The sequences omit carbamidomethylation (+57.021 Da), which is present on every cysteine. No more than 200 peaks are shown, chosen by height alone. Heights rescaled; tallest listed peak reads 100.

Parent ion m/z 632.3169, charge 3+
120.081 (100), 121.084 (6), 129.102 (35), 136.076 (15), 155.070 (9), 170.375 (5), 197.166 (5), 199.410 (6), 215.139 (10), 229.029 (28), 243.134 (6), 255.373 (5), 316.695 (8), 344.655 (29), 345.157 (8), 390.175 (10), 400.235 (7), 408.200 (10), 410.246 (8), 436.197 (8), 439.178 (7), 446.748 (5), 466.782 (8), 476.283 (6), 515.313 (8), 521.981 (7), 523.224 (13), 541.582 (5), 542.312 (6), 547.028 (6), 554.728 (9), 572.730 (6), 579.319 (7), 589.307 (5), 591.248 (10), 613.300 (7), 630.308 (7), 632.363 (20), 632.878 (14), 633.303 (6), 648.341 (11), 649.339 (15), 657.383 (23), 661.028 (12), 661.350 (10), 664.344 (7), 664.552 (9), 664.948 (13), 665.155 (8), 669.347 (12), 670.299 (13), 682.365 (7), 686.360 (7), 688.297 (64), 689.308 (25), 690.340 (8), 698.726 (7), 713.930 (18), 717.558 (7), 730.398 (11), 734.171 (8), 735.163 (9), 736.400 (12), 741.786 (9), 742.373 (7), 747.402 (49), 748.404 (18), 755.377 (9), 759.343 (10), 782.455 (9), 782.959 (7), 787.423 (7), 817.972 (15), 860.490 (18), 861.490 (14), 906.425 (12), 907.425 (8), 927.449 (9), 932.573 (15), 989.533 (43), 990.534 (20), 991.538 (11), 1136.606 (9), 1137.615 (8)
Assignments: 390.175 (y3) | 591.248 (y5) | 688.297 (y6) | 344.655 (y6(2+)) | 759.343 (y7) | 906.425 (y8) | 648.341 (b6) | 747.402 (b7) | 860.490 (b8) | 989.533 (b9) | 1136.606 (b10) | 670.299 (y6-H2O) | 215.139 (internal LE-CO) | 243.134 (internal LE) | 436.197 (internal PSNH) | 523.224 (internal PSNHS) | 120.081 (imm F) | 121.084 (imm F iso1) | 345.157 (y6(2+) iso1) | 748.404 (b7 iso1) | 861.490 (b8 iso1) | 907.425 (y8 iso1) | 990.534 (b9 iso1) | 991.538 (b9 iso2) | 1137.615 (b10 iso1)
Proposed peptide: KGEVFSVLEFAPSNHSF
Est. probability: 99%
Lower-ranked matches: nothing close
Modified residues: none | Chemical formula: C88H127N21O26 | Matched intensity: 46% | Bond coverage: 8 of 16 | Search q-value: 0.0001 | Taxon: Homo sapiens

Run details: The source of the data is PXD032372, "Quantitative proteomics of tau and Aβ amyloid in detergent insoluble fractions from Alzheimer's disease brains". The sample was prepared from Homo sapiens. Sarkosyl-insoluble pellets from frontal cortex of Alzheimer's disease brains were analysed by quantitative proteomics to measure amyloid-beta and tau peptides and their modifications. All runs are from AD brains; there is no control group. Experimental condition: material: frontal cortex; clinical group: Alzheimer's disease. Protein cleavage by Lys-N. Recorded with HCD fragmentation (instrument: Orbitrap Eclipse).